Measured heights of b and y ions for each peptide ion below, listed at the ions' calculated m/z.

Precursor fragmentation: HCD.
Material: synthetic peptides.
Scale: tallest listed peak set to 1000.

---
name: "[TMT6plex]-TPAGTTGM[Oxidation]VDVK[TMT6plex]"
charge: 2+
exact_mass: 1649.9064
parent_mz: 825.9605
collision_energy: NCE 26
mz: [331.218, 376.276, 475.344, 499.308, 556.329, 590.371, 657.377, 660.855, 689.440, 758.425, 893.496, 962.481, 994.544, 1061.550, 1152.613, 1176.577, 1275.645, 1320.703]
intensity: [1000, 330, 840, 100, 40, 100, 60, 680, 90, 70, 60, 50, 50, 60, 60, 410, 120, 650]
ann: ["b1", "y1", "y2", "b3", "b4", "y3", "b5", "y11++", "y4", "b6", "y6", "b8", "y7", "b9", "y9", "b10", "b11", "y11"]

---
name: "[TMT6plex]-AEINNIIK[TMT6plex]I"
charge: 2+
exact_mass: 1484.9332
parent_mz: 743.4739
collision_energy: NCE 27
mz: [132.102, 301.207, 430.250, 489.360, 543.334, 602.444, 657.377, 677.927, 771.420, 829.571, 884.504, 943.614, 997.588, 1056.698, 1185.740]
intensity: [30, 170, 240, 260, 150, 210, 70, 1000, 110, 60, 130, 110, 120, 70, 70]
ann: ["y1", "b1", "b2", "y2", "b3", "y3", "b4", "b8++", "b5", "y5", "b6", "y6", "b7", "y7", "y8"]

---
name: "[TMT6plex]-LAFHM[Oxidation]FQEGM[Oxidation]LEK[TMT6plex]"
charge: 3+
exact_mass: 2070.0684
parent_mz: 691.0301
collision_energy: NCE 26
mz: [349.713, 376.276, 423.231, 496.765, 505.318, 560.794, 561.360, 618.402, 625.315, 653.826, 687.336, 698.419, 727.344, 765.438, 783.886, 822.459, 845.454, 848.407, 951.502, 1079.560, 1226.629]
intensity: [364, 455, 1000, 455, 636, 818, 91, 545, 1000, 455, 91, 364, 545, 182, 182, 636, 91, 91, 364, 91, 91]
ann: ["b4++", "y1", "b5++", "b6++", "y2", "b7++", "b3", "y3", "b8++", "b9++", "y9++", "b4", "b10++", "y4", "b11++", "y5", "b5", "b12++", "y6", "y7", "y8"]

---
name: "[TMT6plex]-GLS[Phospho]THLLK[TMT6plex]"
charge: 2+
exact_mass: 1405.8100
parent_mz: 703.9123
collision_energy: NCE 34
mz: [287.192, 376.276, 400.276, 489.360, 602.444, 739.503, 840.550]
intensity: [210, 1000, 300, 520, 320, 190, 200]
ann: ["b1", "y1", "b2", "y2", "y3", "y4", "y5"]

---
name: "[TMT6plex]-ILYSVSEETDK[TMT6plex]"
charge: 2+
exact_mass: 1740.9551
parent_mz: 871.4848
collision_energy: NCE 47
mz: [343.254, 376.276, 456.338, 491.303, 592.350, 619.402, 706.434, 721.393, 805.502, 892.534, 937.468]
intensity: [1000, 450, 440, 60, 40, 150, 100, 20, 10, 10, 20]
ann: ["b1", "y1", "b2", "y2", "y3", "b3", "b4", "y4", "b5", "b6", "y6"]

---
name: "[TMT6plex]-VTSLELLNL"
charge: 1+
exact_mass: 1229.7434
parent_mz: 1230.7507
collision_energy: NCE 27
mz: [329.239, 430.286, 517.318, 630.402, 759.445, 872.529, 902.519, 985.613, 1099.656]
intensity: [120, 100, 120, 240, 650, 880, 20, 1000, 430]
ann: ["b1", "b2", "b3", "b4", "b5", "b6", "y8", "b7", "b8"]